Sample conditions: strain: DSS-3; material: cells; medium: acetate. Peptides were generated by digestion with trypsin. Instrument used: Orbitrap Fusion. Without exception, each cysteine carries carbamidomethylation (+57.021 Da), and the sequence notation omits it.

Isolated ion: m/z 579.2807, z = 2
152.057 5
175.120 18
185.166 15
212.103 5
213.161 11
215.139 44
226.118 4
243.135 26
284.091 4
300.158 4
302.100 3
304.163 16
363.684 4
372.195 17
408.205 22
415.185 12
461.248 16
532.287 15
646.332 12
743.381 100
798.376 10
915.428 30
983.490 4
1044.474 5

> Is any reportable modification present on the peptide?
Modifications to report: none.

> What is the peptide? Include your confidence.
LEGDPNAGGATR - almost certain, 99%

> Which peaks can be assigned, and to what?
mz,ion
175.120,y1+
212.103,int(PN)
215.139,a2+
243.135,b2+
284.091,int(EGD-H2O)
300.158,b3+
302.100,int(EGD)
363.684,y8-NH3++
372.195,y8++
415.185,b4+
461.248,y5+
532.287,y6+
646.332,y7+
743.381,y8+
915.428,y10+
1044.474,y11+

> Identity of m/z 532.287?
m/z 532.287 is identified as y6+, representing the last 6 residues (AGGATR), charge 1+.